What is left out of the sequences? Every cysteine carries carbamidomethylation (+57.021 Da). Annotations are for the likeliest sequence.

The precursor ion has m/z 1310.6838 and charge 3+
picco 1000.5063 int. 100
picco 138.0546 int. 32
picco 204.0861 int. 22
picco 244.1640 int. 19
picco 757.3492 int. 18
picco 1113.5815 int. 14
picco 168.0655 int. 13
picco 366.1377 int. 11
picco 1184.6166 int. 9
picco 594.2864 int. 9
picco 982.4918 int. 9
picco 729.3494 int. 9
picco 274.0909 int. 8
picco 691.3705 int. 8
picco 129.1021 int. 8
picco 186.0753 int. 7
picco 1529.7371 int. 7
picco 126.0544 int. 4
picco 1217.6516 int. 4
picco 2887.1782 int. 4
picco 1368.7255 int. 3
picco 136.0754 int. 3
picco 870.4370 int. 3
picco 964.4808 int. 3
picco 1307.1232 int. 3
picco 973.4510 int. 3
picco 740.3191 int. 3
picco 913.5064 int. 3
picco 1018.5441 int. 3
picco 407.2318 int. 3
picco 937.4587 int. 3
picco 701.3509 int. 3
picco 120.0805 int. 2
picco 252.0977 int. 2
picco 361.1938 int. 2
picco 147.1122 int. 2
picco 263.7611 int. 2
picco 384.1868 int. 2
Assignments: {"147.1122": "y1", "244.1640": "y2", "407.2318": "y3", "691.3705": "y6", "1000.5063": "y9", "1113.5815": "y10", "1184.6166": "y11", "1217.6516": "b11", "129.1021": "y1-H2O", "982.4918": "y9-H2O", "384.1868": "int. PASQ", "594.2864": "int. PPDGNL", "120.0805": "Imm-F", "136.0754": "Imm-Y"}
Sequence: VDKVIQAQTAYSANPASQAFVLVDASAALPPDGNLYPK, probability 60%
Neutral mass: 3929.030 Da

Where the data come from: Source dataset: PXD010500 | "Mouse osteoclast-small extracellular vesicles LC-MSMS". Sampled organism(s): Mus musculus. Conditions of this sample: strain: RAW264.7; material: small extracellular vesicles from maturing osteoclasts; treatment: RANKL 100 ng/mL and M-CSF 10 ng/mL; medium: alpha-MEM with 10% FBS; extract: 100,000 g pellet, tryptic digest. Proteins were digested with trypsin. Mass spectrometer used: Q Exactive.